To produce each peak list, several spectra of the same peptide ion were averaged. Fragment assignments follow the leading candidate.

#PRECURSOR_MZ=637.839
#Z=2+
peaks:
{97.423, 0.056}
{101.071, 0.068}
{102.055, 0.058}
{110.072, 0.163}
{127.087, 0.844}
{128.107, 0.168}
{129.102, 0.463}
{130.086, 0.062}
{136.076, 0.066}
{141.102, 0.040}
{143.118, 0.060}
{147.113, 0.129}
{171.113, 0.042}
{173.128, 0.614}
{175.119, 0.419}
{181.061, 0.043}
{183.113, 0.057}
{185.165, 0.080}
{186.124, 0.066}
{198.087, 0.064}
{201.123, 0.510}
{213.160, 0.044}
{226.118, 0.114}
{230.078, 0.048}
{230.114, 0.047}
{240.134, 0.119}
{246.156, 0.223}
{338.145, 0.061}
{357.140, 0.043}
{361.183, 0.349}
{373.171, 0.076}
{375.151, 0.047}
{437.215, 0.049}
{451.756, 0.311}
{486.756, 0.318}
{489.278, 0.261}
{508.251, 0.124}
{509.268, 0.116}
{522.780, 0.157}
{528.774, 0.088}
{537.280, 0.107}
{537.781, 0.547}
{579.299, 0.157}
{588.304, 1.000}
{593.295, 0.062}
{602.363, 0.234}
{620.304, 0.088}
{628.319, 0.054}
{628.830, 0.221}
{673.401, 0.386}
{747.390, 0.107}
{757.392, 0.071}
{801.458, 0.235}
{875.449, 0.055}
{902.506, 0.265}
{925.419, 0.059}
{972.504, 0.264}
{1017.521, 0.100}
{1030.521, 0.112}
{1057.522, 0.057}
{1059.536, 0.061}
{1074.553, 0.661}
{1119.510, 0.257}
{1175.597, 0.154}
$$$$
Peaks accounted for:
  175.119 y1
  361.183 y3
  489.278 y4
  602.363 y5
  673.401 y6
  801.458 y7
  902.506 y8
  451.756 y8 2+
  509.268 y9 2+
  1074.553 y10
  537.781 y10 2+
  1175.597 y11
  588.304 y11 2+
  201.123 b2
  373.171 b4
  1057.522 y10-NH3
  528.774 y10-H2O 2+
  579.299 y11-H2O 2+
  183.113 b2-H2O
  240.134 b3-H2O
  173.128 a2
  628.830 p-H2O 2+
  186.124 internal-KG
  230.114 internal-TQ
  375.151 internal-TGDT
  101.071 Q immonium
  102.055 E immonium
Top hit: VTGDTQALKGER
Certainty: 99%
Other candidates: none
Calculated mass: 1273.6626 Da
Taxon: Escherichia coli
Residues the ladder does not order: G10-E11

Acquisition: The specimen is from Escherichia coli. The spectra were recorded with HCD fragmentation.